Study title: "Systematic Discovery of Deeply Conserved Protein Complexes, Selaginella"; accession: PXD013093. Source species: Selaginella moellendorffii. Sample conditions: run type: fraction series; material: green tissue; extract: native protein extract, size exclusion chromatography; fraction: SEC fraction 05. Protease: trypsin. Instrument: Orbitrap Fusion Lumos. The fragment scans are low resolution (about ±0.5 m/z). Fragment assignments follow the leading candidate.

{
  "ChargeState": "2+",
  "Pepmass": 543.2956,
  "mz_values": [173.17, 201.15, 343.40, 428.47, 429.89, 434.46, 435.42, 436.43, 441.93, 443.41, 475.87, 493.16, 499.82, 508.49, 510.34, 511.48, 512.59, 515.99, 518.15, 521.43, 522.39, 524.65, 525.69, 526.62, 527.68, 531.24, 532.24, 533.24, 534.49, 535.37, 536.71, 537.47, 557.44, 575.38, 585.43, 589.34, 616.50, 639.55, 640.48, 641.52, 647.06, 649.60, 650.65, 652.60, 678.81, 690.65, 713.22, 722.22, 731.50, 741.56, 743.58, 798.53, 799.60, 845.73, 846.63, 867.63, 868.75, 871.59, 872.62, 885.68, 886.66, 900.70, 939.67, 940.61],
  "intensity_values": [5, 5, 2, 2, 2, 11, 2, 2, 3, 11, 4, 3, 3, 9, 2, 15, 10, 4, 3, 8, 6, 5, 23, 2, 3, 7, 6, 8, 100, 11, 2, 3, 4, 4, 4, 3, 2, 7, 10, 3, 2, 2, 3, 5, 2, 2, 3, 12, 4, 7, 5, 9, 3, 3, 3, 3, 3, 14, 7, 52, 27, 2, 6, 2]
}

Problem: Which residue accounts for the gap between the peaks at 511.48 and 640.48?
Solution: Subtraction gives 129.00, which matches the residue mass of glutamate (E) (129.04).

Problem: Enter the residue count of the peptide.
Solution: A total of 11 residues.

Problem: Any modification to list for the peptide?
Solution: No, there is none to report.

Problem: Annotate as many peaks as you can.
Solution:
m/z 343.40: y3
m/z 511.48: y5
m/z 640.48: y6
m/z 741.56: y7
m/z 798.53: y8
m/z 885.68: y9
m/z 443.41: y9++
m/z 575.38: b6
m/z 743.58: b8
m/z 939.67: b10
m/z 867.63: y9-H2O
m/z 434.46: y9-H2O++
m/z 557.44: b6-H2O
m/z 173.17: a2
m/z 534.49: parent-H2O++
m/z 641.52: y6 13C
m/z 799.60: y8 13C
m/z 886.66: y9 13C
m/z 940.61: b10 13C

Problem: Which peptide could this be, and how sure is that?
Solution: SLSGTEPAPVK - firm

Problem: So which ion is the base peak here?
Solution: m/z 534.49 is due to parent-H2O++, that is, the whole peptide after loss of water.

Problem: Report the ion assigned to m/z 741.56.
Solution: The peak at m/z 741.56 comes from y7, that is, the last 7 residues (TEPAPVK), charge 1+.